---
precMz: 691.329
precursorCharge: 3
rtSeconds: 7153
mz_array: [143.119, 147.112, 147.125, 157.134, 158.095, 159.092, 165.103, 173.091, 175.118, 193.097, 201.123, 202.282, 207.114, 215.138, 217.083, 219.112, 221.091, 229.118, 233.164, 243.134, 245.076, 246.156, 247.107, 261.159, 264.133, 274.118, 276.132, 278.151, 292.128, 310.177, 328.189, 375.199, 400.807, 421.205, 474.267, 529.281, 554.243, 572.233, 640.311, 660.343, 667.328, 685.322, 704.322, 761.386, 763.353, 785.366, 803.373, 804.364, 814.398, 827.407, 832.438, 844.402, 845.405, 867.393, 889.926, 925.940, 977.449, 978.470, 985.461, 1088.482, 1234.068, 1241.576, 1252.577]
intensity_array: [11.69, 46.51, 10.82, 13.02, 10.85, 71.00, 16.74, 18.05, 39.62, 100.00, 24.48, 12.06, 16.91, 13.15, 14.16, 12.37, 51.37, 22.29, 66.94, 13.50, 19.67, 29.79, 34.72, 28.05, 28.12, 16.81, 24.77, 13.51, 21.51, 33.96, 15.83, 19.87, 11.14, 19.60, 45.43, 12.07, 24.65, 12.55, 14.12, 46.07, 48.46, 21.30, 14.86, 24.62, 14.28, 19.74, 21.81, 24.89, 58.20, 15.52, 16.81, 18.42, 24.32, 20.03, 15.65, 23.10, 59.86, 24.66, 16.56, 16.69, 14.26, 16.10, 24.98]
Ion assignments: {"y1": 147.112, "imm. W": 159.092, "a2": 264.133, "b2-H2O": 274.118, "b2": 292.128, "y2": 310.177, "internal VFQ": 375.199, "y3-H2O": 421.205, "y4": 554.243, "y5": 667.328, "parent-H2O^3": 685.322, "b6-NH3": 803.373, "y6": 814.398, "y7": 977.449, "y8-NH3": 1088.482, "b9-NH3": 1241.576, "y9": 1252.577}
Candidates:
1. QYWDKVFQYFLDEYK | almost certain, 99%
Modified residues: none
Theoretical neutral mass: 2070.9727 Da
Share of listed intensity explained: 34%
Cleavages seen: 8 of 14
Measured neutral mass: 2070.965 Da
Order not fixed by the main ion series: Q1-Y2, W3-V6, F7-Q8, D12-E13

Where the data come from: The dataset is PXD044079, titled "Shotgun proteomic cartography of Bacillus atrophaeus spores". The sample analysed here came from Bacillus atrophaeus ATCC 9372. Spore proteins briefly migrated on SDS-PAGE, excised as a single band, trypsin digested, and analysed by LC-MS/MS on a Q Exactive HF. The sample: strain: ATCC 9372; material: spores; extract: SDS-PAGE single band, trypsin digest. The protease used was trypsin. Spectra were acquired on Q Exactive HF.